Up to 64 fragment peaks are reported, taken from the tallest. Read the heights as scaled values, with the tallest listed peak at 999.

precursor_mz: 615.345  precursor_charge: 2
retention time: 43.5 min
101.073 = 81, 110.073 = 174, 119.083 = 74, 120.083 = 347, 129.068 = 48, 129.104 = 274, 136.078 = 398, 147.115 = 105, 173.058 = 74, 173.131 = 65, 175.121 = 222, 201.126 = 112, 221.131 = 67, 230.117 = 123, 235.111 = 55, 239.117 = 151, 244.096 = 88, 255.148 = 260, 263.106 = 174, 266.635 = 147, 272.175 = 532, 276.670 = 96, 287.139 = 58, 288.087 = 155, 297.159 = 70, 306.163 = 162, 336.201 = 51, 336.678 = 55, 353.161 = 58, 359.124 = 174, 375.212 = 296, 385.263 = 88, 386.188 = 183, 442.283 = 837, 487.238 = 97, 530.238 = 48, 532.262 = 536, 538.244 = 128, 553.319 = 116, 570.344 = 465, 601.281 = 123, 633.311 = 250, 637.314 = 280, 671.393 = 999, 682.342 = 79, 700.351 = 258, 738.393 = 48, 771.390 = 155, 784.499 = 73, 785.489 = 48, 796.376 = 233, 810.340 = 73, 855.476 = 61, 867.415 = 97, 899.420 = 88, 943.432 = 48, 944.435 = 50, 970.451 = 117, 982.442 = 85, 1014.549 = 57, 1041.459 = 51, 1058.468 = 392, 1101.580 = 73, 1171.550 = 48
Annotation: y(1) +K at 147.12, y(3) +PM at 375.21, y(6) +YSI at 738.39, y(8) +YL at 1014.55, y(9) +S at 1101.58, b(7) at 855.48, y(1)-H2O at 129.10, Imm-Y at 136.08
Proposed peptide: KSYLYSIPMK, probability 0.90
Mods: none
Chemical formula: C58H92N12O15S
Calculated monoisotopic mass: 1228.6526 Da
Intensity explained: 12%
Measured neutral mass: 1228.675 Da
Order not shown by the fragments: Y3-L4, Y5-I7, P8-M9
Probably mixed in: TFHTGGVAGDDITQGLPR/3 at m/z 614.65, with y(1) at 175.12, y(2) at 272.18, y(3) at 385.26, b(3) at 386.19, y(4) at 442.28, b(4) at 487.24, y(5) at 570.34, b(6) at 601.28, y(6) at 671.39, b(7) at 700.35, b(8) at 771.39, b(11) at 1058.47, b(12) at 1171.55

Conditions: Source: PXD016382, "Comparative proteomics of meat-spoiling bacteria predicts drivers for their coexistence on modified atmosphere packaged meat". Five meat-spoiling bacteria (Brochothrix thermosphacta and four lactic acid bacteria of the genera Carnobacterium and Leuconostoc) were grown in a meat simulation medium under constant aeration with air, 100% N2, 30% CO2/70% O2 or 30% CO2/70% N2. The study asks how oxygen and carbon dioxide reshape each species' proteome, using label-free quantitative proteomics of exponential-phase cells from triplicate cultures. Recorded for this sample: material: bacterial cells; medium: meat simulation medium; time: exponential growth phase. Proteolytic enzyme: trypsin. The measurements used Q Exactive HF-X as the mass spectrometer and HCD for fragmentation.